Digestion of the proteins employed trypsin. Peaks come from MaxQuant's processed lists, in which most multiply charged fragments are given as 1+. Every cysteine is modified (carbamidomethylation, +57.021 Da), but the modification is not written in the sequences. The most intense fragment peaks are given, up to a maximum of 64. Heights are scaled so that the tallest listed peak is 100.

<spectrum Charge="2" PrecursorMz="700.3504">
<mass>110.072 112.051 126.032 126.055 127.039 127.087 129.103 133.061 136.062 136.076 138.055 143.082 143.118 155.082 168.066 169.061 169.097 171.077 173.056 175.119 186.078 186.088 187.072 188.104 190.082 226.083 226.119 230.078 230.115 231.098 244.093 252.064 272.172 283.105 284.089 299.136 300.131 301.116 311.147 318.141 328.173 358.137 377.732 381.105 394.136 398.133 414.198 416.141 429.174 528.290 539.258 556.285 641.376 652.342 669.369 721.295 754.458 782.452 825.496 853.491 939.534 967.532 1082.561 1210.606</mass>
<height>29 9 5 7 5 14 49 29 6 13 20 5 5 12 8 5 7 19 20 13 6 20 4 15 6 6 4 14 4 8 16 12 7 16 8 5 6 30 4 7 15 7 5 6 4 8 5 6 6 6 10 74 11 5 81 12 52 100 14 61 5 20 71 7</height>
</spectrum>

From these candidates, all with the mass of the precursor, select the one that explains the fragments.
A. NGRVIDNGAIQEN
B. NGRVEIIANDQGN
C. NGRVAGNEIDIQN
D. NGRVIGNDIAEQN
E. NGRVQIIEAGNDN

B - NGRVEIIANDQGN. Matched fragment ions of the b and y series: 2 for A, 10 for B, 2 for C, 2 for D and 2 for E.

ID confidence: almost certain, 99%
Marked peaks: 133.061 (y1), 190.082 (y2), 318.141 (y3), 328.173 (b3), 556.285 (b5), 669.369 (b6), 782.452 (b7), 853.491 (b8), 967.532 (b9), 1082.561 (b10), 173.056 (y2-NH3), 300.131 (y3-H2O), 301.116 (y3-NH3), 416.141 (y4-NH3), 311.147 (b3-NH3), 539.258 (b5-NH3), 652.342 (b6-NH3), 528.290 (a5), 641.376 (a6), 754.458 (a7), 825.496 (a8), 939.534 (a9), 186.088 (AN internal), 230.078 (ND internal), 244.093 (DQ internal), 358.137 (NDQ internal), 414.198 (IAND internal), 429.174 (ANDQ internal)